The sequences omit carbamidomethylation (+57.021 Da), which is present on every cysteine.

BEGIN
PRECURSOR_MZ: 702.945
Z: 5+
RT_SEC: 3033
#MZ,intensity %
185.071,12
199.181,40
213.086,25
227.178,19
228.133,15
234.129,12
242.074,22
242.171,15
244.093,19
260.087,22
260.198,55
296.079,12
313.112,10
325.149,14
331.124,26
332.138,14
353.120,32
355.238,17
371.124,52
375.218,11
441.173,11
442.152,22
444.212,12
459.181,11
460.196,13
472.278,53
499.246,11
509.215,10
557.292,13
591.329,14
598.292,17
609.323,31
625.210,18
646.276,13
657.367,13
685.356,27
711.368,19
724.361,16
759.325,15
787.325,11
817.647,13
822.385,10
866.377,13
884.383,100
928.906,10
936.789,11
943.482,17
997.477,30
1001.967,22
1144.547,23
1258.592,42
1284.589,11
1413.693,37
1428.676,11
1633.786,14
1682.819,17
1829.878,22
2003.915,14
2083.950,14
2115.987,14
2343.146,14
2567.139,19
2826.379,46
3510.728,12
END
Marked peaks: 260.198 [y2+], 375.218 [y3+], 472.278 [y4+], 609.323 [y5+], 724.361 [y6+], 884.383 [y7+], 997.477 [y8+], 499.246 [y8++], 1144.547 [y9+], 1258.592 [y10+], 1428.676 [y12+], 1001.967 [y17++], 2115.987 [y18+], 2343.146 [y20+], 2826.379 [y25+], 1413.693 [y25++], 227.178 [b2+], 355.238 [b3+], 557.292 [b5+], 685.356 [b7+], 1682.819 [b31++], 228.133 [y4-NH3++], 591.329 [y5-H2O+], 866.377 [y7-H2O+], 1633.786 [y30-H2O++], 199.181 [a2+], 657.367 [a7+], 3510.728 [p+], 213.086 [internal-PD], 242.074 [internal-DSG-H2O], 244.093 [internal-QD], 260.087 [internal-DSG], 313.112 [internal-QDS-H2O], 331.124 [internal-QDS], 444.212 [internal-LQDS], 598.292 [internal-PDGTLN]
Best match: LLQDSGAPDGTLNIIHGQHDAVNFICDHPDIK
Posterior probability: 0.99
Alternatives: none in contention
Chemical formula: C152H236N44O50S; Intensity explained: 66%; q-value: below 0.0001

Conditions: The sample was digested using trypsin.